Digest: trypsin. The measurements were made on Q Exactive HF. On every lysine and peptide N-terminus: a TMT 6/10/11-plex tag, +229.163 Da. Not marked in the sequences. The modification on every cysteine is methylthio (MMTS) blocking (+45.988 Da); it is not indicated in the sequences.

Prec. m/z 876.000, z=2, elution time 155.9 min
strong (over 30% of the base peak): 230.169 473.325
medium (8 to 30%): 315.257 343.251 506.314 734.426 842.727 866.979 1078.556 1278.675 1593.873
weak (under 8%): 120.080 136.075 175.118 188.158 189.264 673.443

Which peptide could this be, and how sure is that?
LYIDQTDSIPK
Est. probability: 0.99

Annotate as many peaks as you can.
whole tag = 230.169; y2 = 473.325; b1 = 343.251; b9 = 1278.675; b4 = 734.426; b7 = 1078.556; a1 = 315.257; b2 = 506.314; y4 = 673.443; immonium Y = 136.075